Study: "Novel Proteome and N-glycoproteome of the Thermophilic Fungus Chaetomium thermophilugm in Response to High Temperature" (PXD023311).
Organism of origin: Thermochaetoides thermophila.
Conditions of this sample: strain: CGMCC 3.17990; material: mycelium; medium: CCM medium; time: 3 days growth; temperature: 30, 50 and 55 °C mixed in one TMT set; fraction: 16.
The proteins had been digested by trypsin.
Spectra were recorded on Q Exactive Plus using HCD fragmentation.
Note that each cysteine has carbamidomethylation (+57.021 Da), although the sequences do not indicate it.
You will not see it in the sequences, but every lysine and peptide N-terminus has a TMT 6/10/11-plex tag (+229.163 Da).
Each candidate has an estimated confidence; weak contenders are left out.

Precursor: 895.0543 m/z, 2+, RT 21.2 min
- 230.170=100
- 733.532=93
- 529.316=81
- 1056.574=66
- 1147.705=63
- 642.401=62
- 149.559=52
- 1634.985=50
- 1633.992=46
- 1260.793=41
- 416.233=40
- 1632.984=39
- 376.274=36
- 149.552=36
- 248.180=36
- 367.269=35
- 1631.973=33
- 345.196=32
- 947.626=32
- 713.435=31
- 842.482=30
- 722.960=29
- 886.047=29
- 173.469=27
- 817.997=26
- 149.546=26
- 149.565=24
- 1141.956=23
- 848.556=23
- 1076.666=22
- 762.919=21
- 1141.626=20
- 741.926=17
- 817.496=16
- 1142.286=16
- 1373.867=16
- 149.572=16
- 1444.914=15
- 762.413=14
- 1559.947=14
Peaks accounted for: 376.274 = y(1) +K; 733.532 = y(2) +K; 848.556 = y(3) +D; 947.626 = y(4) +V; 1076.666 = y(5) +E; 1147.705 = y(6) +A; 1260.793 = y(7) +I; 1373.867 = y(8) +L; 1444.914 = y(9) +A; 722.960 = y(9)²⁺; 345.196 = b(1) +D; 416.233 = b(2) +A; 529.316 = b(3) +L; 642.401 = b(4) +I; 713.435 = b(5) +A; 842.482 = b(6) +E; 1056.574 = b(8) +VD; 886.047 = p-H2O²⁺; 230.170 = intact tag
Top candidate: DALIAEVDKK (confidence 0.99)
Theoretical neutral mass: 1788.0965 Da
Error: -1.4 ppm
Bonds covered: 9 of 9
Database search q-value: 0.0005
Organism: Chaetomium thermophilum
Residues the ladder does not order: none